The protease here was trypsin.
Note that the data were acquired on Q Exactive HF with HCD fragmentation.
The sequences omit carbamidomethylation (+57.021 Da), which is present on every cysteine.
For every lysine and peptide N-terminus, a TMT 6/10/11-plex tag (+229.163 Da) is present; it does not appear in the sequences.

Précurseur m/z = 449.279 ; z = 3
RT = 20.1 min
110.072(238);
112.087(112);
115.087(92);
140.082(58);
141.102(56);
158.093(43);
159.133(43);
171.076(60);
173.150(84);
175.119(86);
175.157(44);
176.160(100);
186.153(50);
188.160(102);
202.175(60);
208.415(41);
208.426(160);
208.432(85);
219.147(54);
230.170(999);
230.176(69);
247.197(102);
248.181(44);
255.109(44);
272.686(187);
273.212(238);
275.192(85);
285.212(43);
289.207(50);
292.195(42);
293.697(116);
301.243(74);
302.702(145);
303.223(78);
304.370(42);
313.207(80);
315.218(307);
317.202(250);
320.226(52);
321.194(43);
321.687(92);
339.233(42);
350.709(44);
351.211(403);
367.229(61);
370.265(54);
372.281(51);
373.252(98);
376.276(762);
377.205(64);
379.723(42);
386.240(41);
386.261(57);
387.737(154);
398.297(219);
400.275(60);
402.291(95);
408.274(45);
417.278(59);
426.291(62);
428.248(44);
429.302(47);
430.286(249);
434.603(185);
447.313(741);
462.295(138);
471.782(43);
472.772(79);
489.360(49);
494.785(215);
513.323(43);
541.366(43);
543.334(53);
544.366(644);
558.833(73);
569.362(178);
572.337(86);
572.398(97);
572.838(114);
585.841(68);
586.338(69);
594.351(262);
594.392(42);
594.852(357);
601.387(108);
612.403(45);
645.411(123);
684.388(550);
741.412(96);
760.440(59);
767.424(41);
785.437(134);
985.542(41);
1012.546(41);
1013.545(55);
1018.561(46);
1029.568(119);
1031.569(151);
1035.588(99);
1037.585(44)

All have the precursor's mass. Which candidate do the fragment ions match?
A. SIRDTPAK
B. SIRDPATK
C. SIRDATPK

Choice A, SIRDTPAK. b and y ions matched in the spectrum: 10 for A, 7 for B and 7 for C.

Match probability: 0.99
Fragment matches:
376.276 → y1 +K
447.313 → y2 +A
544.366 → y3 +P
272.686 → y3^2+
645.411 → y4 +T
760.440 → y5 +D
317.202 → b1 +S
430.286 → b2 +I
293.697 → b3^2+ +R
351.211 → b4^2+ +D
429.302 → y2-H2O
569.362 → b3-NH3
684.388 → b4-NH3
785.437 → b5-NH3
289.207 → a1
402.291 → a2
112.087 → immonium R-NH3
230.170 → tag ion